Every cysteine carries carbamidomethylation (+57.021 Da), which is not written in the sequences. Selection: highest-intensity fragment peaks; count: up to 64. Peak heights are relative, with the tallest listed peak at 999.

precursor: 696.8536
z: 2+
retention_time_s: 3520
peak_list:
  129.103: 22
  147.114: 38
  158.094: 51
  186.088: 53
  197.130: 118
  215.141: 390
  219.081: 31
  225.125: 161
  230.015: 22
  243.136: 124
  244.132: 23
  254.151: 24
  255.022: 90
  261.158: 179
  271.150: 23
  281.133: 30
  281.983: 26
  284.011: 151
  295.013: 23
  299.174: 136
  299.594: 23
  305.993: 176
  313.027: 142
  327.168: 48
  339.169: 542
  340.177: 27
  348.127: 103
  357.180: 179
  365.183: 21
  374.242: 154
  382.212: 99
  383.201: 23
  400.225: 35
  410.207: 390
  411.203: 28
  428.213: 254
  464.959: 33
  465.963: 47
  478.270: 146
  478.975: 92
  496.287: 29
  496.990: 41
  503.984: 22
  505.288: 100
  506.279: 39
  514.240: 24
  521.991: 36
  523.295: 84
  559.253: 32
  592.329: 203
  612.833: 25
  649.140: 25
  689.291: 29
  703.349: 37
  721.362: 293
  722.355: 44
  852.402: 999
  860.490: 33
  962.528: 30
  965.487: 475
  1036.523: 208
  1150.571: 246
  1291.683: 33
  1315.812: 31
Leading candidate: ELNAIMESMLNK
Match probability: 99%
Alternatives: none
Calculated monoisotopic mass: 1391.6789 Da | Intensity explained: 72% | Bond coverage: 9 of 11 | From protein: Serine/threonine-protein kinase Nek11 (NEK11, Q8NG66) | Residues: 259-270 | Species: Homo sapiens | Neutral mass: 1391.693 Da
Fragment ions: y1 at 147.11, y2 at 261.16, y3 at 374.24, y4 at 505.29, y6 at 721.36, y7 at 852.40, y8 at 965.49, y9 at 1036.52, y10 at 1150.57, b2 at 243.14, b3 at 357.18, b4 at 428.21, y1-H2O at 129.10, y2-NH3 at 244.13, y6-H2O at 703.35, b2-H2O at 225.13, b3-H2O at 339.17, b4-H2O at 410.21, b5-H2O at 523.30, a2 at 215.14, a4 at 400.23, internal NA-CO at 158.09, internal NA at 186.09, internal SM at 219.08, internal LNA at 299.17, internal MES at 348.13

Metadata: The origin of the sample is Homo sapiens. The peptides come from proteins digested with trypsin. Fragmentation by HCD.